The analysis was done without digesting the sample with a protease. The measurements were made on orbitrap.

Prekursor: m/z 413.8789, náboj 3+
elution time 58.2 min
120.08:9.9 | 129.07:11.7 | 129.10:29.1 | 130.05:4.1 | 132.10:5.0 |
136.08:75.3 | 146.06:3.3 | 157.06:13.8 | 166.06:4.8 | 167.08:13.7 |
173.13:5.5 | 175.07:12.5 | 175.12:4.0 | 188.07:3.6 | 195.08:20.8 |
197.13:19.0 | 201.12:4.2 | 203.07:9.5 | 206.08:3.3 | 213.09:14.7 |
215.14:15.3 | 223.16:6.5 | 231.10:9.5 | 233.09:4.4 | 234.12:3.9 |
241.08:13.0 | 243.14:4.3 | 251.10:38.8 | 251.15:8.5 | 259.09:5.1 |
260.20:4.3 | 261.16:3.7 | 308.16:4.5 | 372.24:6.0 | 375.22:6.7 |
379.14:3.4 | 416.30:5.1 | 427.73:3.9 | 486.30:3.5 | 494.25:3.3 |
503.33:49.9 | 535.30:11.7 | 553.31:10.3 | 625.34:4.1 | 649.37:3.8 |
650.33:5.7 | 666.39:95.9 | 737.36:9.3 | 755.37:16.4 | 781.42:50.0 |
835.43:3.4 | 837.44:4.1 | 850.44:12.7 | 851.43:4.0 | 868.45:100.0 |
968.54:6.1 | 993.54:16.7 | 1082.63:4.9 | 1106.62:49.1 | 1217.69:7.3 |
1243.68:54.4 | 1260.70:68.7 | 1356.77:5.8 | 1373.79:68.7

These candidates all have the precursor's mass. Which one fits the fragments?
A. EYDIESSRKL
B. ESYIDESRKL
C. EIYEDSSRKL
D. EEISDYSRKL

Candidate D: EEISDYSRKL.

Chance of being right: 0.99
Marked peaks: y1 at 132.10; Y immonium at 136.08; int IS-CO at 173.13; int SD-CO at 175.07; int IS at 201.12; int SD at 203.07; int EI-CO at 215.14; a2 at 231.10; int YS-H2O at 233.09; b2-H2O at 241.08; int EI at 243.14; int YS at 251.10; b2 at 259.09; y2 at 260.20; int SRK at 372.24; y3 at 416.30; y4-NH3 at 486.30; y4 at 503.33; int YSRK at 535.30; y5-NH3 at 649.37; y5 at 666.39; y6 at 781.42; y7-H2O at 850.44; y7-NH3 at 851.43; y7 at 868.45